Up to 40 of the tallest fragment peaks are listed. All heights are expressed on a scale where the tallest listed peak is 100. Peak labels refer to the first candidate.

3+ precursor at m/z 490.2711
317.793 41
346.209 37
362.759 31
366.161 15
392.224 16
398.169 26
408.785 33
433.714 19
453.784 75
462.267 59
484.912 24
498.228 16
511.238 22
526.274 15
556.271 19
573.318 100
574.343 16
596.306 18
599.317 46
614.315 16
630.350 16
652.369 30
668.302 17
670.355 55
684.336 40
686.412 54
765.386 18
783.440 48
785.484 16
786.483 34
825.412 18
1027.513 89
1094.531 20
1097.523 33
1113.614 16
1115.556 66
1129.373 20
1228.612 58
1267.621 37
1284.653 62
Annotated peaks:
| m/z | ion |
|---|---|
| 462.267 | y(4) |
| 599.317 | y(5) |
| 670.355 | y(6) |
| 783.440 | y(7) |
| 392.224 | y(7)^2 |
| 1027.513 | y(9) |
| 614.315 | y(11)^2 |
| 1284.653 | y(12) |
| 1094.531 | b(11) |
| 1097.523 | y(10)-NH3 |
| 1267.621 | y(12)-NH3 |
Top candidate: ALGLSDELAHSSIR
Match confidence: 0.90
Runners-up: none in contention
Modifications: none; Chemical formula: C62H105N19O22; Theoretical neutral mass: 1467.7682 Da; Precursor error: +15.9 ppm; Matched intensity: 35%; Bond coverage: 8 of 13; Residues whose order the peaks leave open: A1-L2, L4-S5, D6-E7, S12-R14

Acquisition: Enzymatic digestion was performed using trypsin. Data were collected on timsTOF Pro.